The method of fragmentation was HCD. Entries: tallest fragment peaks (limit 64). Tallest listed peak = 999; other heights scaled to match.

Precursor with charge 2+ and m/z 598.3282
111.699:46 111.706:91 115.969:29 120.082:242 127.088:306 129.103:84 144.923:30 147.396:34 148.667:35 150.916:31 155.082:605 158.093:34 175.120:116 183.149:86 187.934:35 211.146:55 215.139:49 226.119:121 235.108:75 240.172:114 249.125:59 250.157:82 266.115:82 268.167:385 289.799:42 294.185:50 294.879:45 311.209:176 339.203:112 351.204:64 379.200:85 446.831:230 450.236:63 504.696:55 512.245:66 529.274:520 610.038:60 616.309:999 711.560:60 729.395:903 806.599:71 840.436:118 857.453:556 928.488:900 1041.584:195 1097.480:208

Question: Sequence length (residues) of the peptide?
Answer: Its length is 11 residues.

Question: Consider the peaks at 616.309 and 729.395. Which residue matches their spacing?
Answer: The gap is 113.086, which matches leucine or isoleucine (L/I), residue mass 113.084.

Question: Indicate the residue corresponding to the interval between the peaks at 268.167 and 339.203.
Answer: The observed gap, 71.036, agrees with the residue mass of alanine (A), 71.037.

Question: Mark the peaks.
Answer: 616.309 y5, 729.395 y6, 928.488 y8, 155.082 b2, 857.453 y7, 529.274 y4, 268.167 b3, 127.088 a2, 1041.584 y9, 311.209 a4, 226.119 internal-PQ, 175.120 y1, 240.172 a3, 339.203 b4, 183.149 internal-PL-CO, 250.157 b3-H2O, 512.245 y4-NH3, 450.236 b5-NH3, 211.146 internal-PL, 158.093 y1-NH3

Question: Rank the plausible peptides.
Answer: {"GPLAQLSPQER": "99%"}

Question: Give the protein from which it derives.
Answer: Signal transducer and activator of transcription 5B (STAT5B, P51692), residues 187 to 197.

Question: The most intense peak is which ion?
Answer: Identity of m/z 616.309: y5 - the last 5 residues (SPQER), charge 1+.